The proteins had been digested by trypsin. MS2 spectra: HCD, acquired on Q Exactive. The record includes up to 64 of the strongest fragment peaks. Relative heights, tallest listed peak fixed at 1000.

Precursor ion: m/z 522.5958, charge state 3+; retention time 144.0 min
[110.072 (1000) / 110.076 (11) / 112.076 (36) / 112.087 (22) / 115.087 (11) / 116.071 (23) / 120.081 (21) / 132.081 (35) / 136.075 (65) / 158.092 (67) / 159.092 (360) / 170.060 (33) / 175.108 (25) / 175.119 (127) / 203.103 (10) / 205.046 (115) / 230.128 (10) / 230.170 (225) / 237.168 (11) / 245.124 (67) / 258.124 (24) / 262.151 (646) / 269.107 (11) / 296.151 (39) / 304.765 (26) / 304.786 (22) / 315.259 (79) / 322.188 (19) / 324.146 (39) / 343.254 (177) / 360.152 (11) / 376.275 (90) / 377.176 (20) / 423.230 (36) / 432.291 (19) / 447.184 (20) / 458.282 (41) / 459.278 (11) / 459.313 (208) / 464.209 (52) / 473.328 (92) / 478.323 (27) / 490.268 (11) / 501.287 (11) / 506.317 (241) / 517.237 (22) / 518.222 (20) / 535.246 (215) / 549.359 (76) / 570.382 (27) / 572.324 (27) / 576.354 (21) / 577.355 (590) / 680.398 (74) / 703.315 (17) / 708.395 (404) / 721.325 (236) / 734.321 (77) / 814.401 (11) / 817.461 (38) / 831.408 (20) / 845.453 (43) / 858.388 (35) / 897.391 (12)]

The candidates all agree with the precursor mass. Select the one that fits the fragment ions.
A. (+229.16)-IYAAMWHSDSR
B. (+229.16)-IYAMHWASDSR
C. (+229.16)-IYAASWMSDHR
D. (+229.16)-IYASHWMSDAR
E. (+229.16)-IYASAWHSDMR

B; (+229.16)-IYAMHWASDSR.

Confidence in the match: firm
Assignments:
110.072,immonium H
112.087,immonium R-NH3
136.075,immonium Y
158.092,y1-NH3
159.092,immonium W
175.119,y1
230.128,int WA-CO
230.170,whole tag
245.124,y2-NH3
258.124,int WA
262.151,y2
269.107,int MH
296.151,int HW-CO
315.259,a1
324.146,int HW
343.254,b1
360.152,y3-NH3
377.176,y3
423.230,b5²⁺
447.184,y4-NH3
464.209,y4
478.323,a2
506.317,b2
517.237,y5-H2O
518.222,y5-NH3
535.246,y5
549.359,a3
577.355,b3
680.398,a4
703.315,y6-H2O
708.395,b4
721.325,y6
817.461,a5
845.453,b5
858.388,y7